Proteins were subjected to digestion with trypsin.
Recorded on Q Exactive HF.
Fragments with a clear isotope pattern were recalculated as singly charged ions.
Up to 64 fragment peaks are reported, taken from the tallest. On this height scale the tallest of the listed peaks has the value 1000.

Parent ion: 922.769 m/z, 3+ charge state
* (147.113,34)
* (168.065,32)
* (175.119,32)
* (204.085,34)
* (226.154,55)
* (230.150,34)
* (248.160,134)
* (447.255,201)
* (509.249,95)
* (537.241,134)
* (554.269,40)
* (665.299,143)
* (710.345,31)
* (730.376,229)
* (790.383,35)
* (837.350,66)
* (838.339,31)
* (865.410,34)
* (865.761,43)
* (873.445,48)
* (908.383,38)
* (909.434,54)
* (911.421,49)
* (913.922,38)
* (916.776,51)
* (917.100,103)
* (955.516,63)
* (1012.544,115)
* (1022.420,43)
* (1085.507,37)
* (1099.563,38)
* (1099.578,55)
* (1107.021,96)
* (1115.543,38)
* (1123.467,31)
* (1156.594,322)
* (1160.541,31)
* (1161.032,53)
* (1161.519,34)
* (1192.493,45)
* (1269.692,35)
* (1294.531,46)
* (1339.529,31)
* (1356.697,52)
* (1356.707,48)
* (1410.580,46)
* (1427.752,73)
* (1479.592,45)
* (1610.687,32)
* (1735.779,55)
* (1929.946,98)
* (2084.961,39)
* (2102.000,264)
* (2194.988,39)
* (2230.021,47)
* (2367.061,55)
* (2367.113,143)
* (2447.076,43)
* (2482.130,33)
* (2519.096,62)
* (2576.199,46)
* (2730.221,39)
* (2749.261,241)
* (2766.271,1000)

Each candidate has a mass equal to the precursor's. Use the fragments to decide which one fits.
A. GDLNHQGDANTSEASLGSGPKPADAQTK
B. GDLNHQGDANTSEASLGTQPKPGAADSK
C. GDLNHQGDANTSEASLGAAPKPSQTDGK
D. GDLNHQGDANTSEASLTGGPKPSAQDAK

Best fit: A
Series b and y, matched ions: 27 for A, 20 for B, 20 for C and 19 for D.

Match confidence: 0.99
Annotation: y1+ = 147.113; int. PK = 226.154; y2-H2O+ = 230.150; y2+ = 248.160; y4+ = 447.255; a5+ = 509.249; b5+ = 537.241; b6+ = 665.299; y7+ = 730.376; b8+ = 837.350; b9+ = 908.383; parent-H2O+++ = 916.776; parent-NH3+++ = 917.100; y9+ = 955.516; y10+ = 1012.544; b10+ = 1022.420; y11+ = 1099.578; y23-NH3++ = 1107.021; y23++ = 1115.543; b11+ = 1123.467; y12+ = 1156.594; b24++ = 1160.541; b24++ isotope = 1161.032; b12-H2O+ = 1192.493; y13+ = 1269.692; b13+ = 1339.529; y14+ = 1356.707; b14+ = 1410.580; y15+ = 1427.752; b15-H2O+ = 1479.592; b16+ = 1610.687; y20+ = 1929.946; y22-NH3+ = 2084.961; y22+ = 2102.000; y23+ = 2230.021; y24+ = 2367.113; b26+ = 2519.096; y26-H2O+ = 2576.199; parent+ = 2766.271